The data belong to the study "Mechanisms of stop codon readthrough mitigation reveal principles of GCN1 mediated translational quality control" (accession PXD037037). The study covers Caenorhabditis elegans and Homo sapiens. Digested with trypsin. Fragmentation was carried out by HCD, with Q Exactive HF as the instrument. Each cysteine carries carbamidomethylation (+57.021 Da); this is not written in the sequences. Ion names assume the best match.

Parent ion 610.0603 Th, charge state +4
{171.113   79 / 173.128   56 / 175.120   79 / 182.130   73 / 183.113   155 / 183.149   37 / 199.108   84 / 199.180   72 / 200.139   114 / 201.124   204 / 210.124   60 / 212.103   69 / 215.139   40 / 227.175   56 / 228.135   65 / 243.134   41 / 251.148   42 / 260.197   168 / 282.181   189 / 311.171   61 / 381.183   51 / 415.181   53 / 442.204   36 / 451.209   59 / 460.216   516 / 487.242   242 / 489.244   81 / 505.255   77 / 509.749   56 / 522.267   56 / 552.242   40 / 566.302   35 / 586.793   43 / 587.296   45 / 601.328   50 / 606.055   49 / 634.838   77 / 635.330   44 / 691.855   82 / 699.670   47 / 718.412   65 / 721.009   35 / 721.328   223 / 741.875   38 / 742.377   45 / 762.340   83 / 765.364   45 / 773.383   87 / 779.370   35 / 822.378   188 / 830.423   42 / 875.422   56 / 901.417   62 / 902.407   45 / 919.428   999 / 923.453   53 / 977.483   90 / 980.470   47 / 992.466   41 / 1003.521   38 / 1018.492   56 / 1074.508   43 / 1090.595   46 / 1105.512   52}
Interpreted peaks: {"260.197": "y2 +LK", "566.302": "y9++", "634.838": "y10++ +H", "691.855": "y11++ +N", "773.383": "y12++ +Y", "980.470": "y16++", "699.670": "y17+++ +H", "228.135": "b2 +QV", "779.370": "b7", "587.296": "y5-H2O", "210.124": "b2-H2O", "762.340": "b7-NH3", "381.183": "b7-H2O++", "875.422": "b8-NH3", "200.139": "a2"}
Top candidate: QVIHN(deam)GEIYNHQELRDTELK, probability 65%
Observed mass: 2436.212 Da